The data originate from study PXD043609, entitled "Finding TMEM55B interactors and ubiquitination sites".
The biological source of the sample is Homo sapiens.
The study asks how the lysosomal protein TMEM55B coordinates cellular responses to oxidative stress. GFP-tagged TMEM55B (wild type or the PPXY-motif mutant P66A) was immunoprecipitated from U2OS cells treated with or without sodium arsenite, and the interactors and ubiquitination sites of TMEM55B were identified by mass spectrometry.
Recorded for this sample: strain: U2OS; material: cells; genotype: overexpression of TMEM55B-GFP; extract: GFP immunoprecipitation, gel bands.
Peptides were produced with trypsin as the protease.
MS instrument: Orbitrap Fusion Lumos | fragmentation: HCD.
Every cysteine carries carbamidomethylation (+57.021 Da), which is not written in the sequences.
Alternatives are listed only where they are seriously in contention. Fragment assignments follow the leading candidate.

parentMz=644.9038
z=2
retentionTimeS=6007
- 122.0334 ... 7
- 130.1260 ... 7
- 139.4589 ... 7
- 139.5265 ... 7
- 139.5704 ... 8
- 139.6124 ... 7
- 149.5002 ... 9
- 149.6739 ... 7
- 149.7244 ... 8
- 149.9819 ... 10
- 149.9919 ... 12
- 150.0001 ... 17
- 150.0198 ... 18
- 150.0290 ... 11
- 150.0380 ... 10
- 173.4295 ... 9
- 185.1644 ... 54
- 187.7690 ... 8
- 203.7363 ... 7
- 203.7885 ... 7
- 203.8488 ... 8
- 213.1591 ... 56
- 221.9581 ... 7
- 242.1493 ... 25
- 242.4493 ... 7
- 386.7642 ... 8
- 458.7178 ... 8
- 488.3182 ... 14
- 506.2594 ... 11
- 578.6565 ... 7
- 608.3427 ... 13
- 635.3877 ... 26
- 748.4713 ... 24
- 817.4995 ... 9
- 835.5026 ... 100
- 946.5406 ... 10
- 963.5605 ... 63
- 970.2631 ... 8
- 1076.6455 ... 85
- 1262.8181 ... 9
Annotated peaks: 488.3182: y4, 635.3877: y5 +F, 748.4713: y6 +L, 835.5026: y7 +S, 963.5605: y8 +Q, 1076.6455: y9 +L, 213.1591: b2 +LV, 817.4995: y7-H2O, 946.5406: y8-NH3, 185.1644: a2, 242.1493: LQ internal
Best candidate: LVLQSLFSLIR
Certainty: 0.99
Modifications: none
Formula: C61H105N15O15
Calculated monoisotopic mass: 1287.7915 Da
Error: +1.2 ppm
Bond coverage: 6 of 10
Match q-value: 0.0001
Species: Homo sapiens
Precursor neutral mass: 1287.793 Da